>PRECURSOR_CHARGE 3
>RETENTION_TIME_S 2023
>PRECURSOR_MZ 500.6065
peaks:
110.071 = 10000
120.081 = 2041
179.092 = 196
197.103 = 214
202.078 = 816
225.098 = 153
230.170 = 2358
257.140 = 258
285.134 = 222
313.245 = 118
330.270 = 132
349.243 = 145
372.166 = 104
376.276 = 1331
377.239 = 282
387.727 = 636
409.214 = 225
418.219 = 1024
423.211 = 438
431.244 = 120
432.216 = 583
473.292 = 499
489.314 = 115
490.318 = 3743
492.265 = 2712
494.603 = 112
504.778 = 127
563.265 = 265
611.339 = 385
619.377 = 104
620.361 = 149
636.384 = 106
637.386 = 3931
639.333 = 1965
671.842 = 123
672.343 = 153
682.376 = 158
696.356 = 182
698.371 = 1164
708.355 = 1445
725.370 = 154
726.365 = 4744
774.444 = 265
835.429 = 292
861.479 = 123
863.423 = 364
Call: [TMT6plex]-FDFSHFNK[TMT6plex] (high, 99%)
Mods: a TMT 6/10/11-plex tag on the N-terminus and a TMT 6/10/11-plex tag on K8
Formula: C66[13C]8H104N14[15N]2O17
Precursor error: +0.2 ppm
Matched intensity: 92%
Bonds covered: 7 of 7
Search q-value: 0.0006
Order not shown by the fragments: none
Explained peaks: y1 = 376.28; y2 = 490.32; y3 = 637.39; y4 = 774.44; y4++ = 387.73; y5 = 861.48; y5++ = 431.24; y6++ = 504.78; b1 = 377.24; b2 = 492.27; b3 = 639.33; b4 = 726.37; b5 = 863.42; b5++ = 432.22; y2-NH3 = 473.29; y3-H2O = 619.38; y3-NH3 = 620.36; b4-H2O = 708.36; b5-H2O++ = 423.21; a1 = 349.24; a3 = 611.34; a4 = 698.37; a5 = 835.43; precursor-H2O+++ = 494.60; int(SH-CO) = 197.10; int(SH) = 225.10; int(HF-CO) = 257.14; int(HF) = 285.13; int(FSH) = 372.17; imm. H = 110.07; imm. F = 120.08; intact tag = 230.17

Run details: The sample comes from Chryseobacterium sp. P567. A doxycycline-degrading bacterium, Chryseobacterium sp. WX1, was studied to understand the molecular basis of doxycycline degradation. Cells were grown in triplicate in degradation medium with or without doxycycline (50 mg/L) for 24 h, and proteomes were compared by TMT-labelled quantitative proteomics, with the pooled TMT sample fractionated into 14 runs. Experimental condition: strain: WX1; material: cells; time: 24 h; medium: doxycycline degradation medium. The digest was prepared with trypsin. Instrument = Orbitrap Exploris 480; fragmentation = HCD.